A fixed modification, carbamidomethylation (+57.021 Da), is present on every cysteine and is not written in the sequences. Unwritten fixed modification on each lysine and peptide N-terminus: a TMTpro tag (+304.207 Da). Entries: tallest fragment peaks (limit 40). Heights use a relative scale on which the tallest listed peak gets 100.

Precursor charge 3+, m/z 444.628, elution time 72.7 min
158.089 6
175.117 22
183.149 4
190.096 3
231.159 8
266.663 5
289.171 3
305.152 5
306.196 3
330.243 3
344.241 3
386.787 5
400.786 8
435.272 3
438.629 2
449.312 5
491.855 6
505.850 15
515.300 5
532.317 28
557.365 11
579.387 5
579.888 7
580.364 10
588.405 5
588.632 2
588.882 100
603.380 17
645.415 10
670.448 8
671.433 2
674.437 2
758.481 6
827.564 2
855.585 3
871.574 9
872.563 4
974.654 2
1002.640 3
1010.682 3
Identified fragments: 175.117 is y1 | 435.272 is y3 | 532.317 is y4 | 266.663 is y4++ | 645.415 is y5 | 758.481 is y6 | 871.574 is y7 | 231.159 is b1++ | 344.241 is b3++ | 400.786 is b4++ | 449.312 is b5++ | 1010.682 is b6 | 505.850 is b6++ | 579.387 is b7++ | 158.089 is y1-NH3 | 305.152 is y2-NH3 | 515.300 is y4-NH3 | 557.365 is b2-NH3 | 670.448 is b3-NH3 | 438.629 is parent-H2O+++ | 579.888 is b7++ 13C
Suggested sequence: RLLLPLFR (99%)
Elemental formula: C58[13C]7H111N15[15N]2O12
Calculated monoisotopic mass: 1330.8774 Da
Share of listed intensity explained: 49%
Bonds covered: 7 of 7
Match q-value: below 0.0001
Organism: Homo sapiens
Order taken from the database: none

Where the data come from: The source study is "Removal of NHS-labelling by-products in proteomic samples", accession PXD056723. Species listed for the study: Homo sapiens and Bos taurus. The study develops a post-labelling treatment to reverse over-labelling of serine, threonine and tyrosine residues by NHS-ester isobaric (TMT) reagents, aiming to improve identification and quantitation. A BSA/casein digest was treated with methanol, ammonium hydroxide, hydroxylamine or methylamine, and TMTpro-labelled Expi293 human cell peptides were quenched with Tris, hydroxylamine or methylamine, then pooled and phospho-enriched to test compatibility with phosphopeptides. Conditions of this sample: strain: Expi293; material: cell line tryptic peptides; treatment: Tris quench. The enzyme used for digestion was trypsin. Data were collected with HCD fragmentation on Orbitrap Ascend.